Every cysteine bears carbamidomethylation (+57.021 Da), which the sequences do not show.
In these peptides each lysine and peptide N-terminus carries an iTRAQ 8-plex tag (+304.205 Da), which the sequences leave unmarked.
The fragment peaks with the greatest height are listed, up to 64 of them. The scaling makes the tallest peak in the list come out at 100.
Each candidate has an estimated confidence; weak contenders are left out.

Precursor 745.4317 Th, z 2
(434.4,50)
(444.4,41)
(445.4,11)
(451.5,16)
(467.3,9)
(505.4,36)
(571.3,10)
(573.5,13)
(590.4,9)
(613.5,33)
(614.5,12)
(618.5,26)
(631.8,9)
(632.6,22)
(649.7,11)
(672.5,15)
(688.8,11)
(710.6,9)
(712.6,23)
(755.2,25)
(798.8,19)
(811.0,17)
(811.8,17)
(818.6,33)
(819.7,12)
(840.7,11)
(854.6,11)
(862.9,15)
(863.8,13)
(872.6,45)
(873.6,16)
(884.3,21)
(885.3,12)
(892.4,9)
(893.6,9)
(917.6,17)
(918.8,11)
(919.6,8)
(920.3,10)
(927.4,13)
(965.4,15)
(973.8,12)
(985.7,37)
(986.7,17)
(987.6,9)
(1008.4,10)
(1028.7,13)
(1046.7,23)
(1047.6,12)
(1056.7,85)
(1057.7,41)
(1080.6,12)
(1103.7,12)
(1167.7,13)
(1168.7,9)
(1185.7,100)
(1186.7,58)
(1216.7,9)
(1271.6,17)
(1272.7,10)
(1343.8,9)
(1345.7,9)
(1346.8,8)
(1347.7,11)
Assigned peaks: y4 444.4; y5 573.5; y6 672.5; y8 872.6; y9 985.7; y10 1056.7; b1 434.4; b2 505.4; b3 618.5; b5 818.6; b6 917.6; b7 1046.7; b8 1103.7; b9 1216.7; b7-H2O 1028.7; a3 590.4; y4 M+1 445.4; b5 M+1 819.7; y8 M+1 873.6; b6 M+1 918.8; y9 M+1 986.7; b7 M+1 1047.6; y10 M+1 1057.7
Match: EALEAVEGLVR
Posterior probability: 99%
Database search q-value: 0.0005
Neutral mass: 1488.849 Da
Order not shown by the fragments: E4-A5, V10-R11

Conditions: Biological source: Rattus rattus. For digestion, trypsin was used. Instrument = LTQ Orbitrap Velos; fragmentation = CID. The fragment scans are low resolution (about ±0.5 m/z).